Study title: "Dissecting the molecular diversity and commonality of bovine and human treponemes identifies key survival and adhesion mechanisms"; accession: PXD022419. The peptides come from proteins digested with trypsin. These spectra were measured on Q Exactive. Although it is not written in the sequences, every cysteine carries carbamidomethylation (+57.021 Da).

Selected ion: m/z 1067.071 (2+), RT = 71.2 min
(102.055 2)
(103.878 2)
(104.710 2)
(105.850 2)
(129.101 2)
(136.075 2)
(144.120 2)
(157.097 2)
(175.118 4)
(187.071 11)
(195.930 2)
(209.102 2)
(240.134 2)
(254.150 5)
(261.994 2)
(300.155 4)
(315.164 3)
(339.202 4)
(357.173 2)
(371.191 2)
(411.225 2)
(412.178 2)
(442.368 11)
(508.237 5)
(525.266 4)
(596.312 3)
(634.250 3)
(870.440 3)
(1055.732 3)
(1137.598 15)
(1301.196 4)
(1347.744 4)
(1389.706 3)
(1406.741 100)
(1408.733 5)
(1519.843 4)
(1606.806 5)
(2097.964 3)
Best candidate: GVGEIASIPTAPAVALAYYNR
Match confidence: 90%
Chemical formula: C97H153N25O29
Calculated mass: 2132.1266 Da
Share of listed intensity explained: 68%
Cleavages seen: 6 of 20
Assigned peaks:
102.055 Imm-E
129.101 a2
136.075 Imm-Y
157.097 b2
175.118 y1
187.071 int GE
240.134 int APA
300.155 int GEI
339.202 int APAV
371.191 int GEIA
870.440 y7
1137.598 y10
1389.706 y13-NH3
1406.741 y13
1519.843 y14